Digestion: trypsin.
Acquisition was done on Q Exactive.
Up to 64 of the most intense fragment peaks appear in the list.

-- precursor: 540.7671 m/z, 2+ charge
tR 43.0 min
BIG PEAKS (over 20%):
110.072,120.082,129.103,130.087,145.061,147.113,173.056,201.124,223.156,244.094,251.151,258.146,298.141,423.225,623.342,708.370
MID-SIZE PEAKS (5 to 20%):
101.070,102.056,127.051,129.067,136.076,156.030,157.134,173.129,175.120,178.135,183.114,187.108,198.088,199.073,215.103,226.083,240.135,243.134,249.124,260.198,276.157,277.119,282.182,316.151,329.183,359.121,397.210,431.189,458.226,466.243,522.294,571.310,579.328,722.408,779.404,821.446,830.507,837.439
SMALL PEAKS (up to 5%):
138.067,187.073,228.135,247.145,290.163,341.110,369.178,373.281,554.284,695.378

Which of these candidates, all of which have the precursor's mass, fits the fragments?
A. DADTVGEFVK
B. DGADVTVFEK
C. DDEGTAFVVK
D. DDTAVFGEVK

Choose B, DGADVTVFEK.

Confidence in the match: confident
Assignments: 102.056 (Imm-E), 120.082 (Imm-F), 129.067 (int GA), 129.103 (y1-18), 130.087 (y1-17), 145.061 (a2), 147.113 (y1), 173.056 (b2), 173.129 (int VT-28), 183.114 (int VT-18), 187.073 (int AD), 187.108 (int DV-28), 201.124 (int VT), 215.103 (int DV), 226.083 (b3-18), 244.094 (b3), 247.145 (int VF), 249.124 (int FE-28), 258.146 (y2-18), 276.157 (y2), 277.119 (int FE), 298.141 (int DVT-18), 316.151 (int DVT), 341.110 (b4-18), 359.121 (b4), 423.225 (y3), 522.294 (y4), 623.342 (y5), 722.408 (y6), 837.439 (y7)